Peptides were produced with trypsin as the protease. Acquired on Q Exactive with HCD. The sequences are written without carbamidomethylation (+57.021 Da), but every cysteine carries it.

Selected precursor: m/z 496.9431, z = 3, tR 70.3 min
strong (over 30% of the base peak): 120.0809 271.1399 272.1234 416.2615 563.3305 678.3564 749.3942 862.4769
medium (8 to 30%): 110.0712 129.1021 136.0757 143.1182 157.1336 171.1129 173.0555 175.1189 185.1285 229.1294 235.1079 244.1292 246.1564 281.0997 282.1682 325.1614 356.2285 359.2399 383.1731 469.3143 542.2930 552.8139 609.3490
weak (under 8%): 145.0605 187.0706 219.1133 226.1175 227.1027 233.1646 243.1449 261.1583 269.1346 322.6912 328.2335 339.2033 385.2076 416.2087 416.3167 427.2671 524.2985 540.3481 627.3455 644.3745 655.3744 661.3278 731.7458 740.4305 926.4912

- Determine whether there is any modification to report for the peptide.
  Yes, modified as follows: a diglycine remnant of ubiquitin on K5.

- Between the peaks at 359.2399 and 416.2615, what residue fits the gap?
  The interval measures 57.0216 and matches glycine (G), residue mass 57.0215.

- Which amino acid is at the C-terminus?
  The residue is arginine (R).

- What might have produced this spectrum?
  {"DGVLK(gg)LADFGLAR": 0.99}

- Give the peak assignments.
  y(4) at 416.2615, F immonium at 120.0809, y(5) at 563.3305, y(6) at 678.3564, y(8) at 862.4769, y(7) at 749.3942, b(3) at 272.1234, y(1) at 175.1189, int(LK(gg)) at 356.2285, b(2) at 173.0555, a(3) at 244.1292, y(2) at 246.1564, y(9) 2+ at 552.8139, int(GL-CO) at 143.1182, y(10) 2+ at 609.3490, int(K(gg)LAD) at 542.2930, y(3) at 359.2399, int(LA) at 185.1285, int(LA-CO) at 157.1336, int(LK(gg)L) at 469.3143, y(2)-NH3 at 229.1294, y(5) 2+ at 282.1682, int(GL) at 171.1129, a(2) at 145.0605, int(K(gg)LA) at 427.2671, b(6) at 740.4305, b(5) at 627.3455, b(8) at 926.4912, int(LK(gg)LA) at 540.3481, int(AD) at 187.0706, y(6)-NH3 at 661.3278, int(LK(gg)-CO) at 328.2335, b(4) at 385.2076

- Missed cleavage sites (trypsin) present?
  Missed cleavages: none.

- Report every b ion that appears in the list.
  b2, b3, b4, b5, b6 and b8.

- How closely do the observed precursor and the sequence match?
  Error -1.4 ppm vs. calculated m/z 496.9438.